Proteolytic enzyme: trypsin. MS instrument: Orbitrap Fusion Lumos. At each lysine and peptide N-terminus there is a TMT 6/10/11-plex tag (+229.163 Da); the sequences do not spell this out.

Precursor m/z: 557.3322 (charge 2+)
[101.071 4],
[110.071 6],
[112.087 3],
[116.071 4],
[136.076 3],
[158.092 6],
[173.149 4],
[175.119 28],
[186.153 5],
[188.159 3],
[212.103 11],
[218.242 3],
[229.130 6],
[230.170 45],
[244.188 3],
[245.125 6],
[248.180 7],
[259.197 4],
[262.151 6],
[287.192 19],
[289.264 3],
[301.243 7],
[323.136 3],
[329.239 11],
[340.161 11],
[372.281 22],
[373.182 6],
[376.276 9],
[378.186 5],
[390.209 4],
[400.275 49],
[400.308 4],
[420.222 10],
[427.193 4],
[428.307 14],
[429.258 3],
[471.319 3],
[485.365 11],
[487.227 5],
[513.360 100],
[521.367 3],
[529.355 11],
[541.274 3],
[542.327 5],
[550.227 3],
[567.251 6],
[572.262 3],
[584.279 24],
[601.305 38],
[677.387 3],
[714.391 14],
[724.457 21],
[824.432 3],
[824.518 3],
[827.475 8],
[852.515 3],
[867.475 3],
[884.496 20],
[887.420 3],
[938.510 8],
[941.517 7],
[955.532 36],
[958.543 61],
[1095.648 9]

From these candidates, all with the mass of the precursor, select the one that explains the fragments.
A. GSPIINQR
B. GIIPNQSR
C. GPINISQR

Option: B; peptide: GIIPNQSR. The counts of b and y ions that match are 3 for A, 11 for B and 5 for C.

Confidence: 99%
Fragment assignments: 513.360 b3 | 400.275 b2 | 230.170 intact tag | 601.305 y5 | 175.119 y1 | 584.279 y5-NH3 | 372.281 a2 | 724.457 b5 | 287.192 b1 | 714.391 y6 | 340.161 internal PNQ | 485.365 a3 | 212.103 internal PN | 827.475 y7 | 158.092 y1-NH3 | 245.125 y2-NH3 | 262.151 y2 | 373.182 y3-NH3 | 487.227 y4-NH3 | 427.193 internal PNQS | 390.209 y3 | 101.071 imm. Q | 259.197 a1 | 852.515 b6 | 112.087 imm. R-NH3 | 824.518 a6